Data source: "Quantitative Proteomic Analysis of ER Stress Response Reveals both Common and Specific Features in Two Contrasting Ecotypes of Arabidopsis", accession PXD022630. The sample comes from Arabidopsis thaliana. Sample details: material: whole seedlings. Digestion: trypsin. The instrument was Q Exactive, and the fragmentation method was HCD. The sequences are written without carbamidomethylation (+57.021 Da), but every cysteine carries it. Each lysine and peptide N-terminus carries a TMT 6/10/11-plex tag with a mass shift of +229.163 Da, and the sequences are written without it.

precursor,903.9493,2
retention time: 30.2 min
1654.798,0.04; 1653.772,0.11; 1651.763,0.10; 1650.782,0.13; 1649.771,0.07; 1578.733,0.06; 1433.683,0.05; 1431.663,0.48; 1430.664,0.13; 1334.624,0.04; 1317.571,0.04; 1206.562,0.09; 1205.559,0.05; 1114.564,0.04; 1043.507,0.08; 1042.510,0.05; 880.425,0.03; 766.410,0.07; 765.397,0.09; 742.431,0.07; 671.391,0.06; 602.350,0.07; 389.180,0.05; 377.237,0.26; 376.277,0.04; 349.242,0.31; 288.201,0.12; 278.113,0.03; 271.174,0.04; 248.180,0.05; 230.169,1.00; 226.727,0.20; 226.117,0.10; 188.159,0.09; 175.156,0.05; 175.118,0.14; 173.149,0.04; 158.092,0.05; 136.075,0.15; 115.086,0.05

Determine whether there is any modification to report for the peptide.
No modifications to list.

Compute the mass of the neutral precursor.
1805.884 Da = 2 × (m/z − 1.00728).

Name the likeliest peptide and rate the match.
FPQYYNAYNELR (99%)

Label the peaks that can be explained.
136.075: imm Y
158.092: y1-NH3+
175.118: y1+
230.169: cleaved tag
271.174: y2-NH3+
288.201: y2+
349.242: a1+
377.237: b1+
389.180: int(PQY)
602.350: b3+
765.397: b4+
766.410: b4+ M+1
1042.510: b6+
1205.559: y9+
1430.664: y11+

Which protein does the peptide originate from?
TOM1-like protein 3 (TOL3, Q9LPL6), residues 123 to 134 (other genes whose proteins hold it: 1).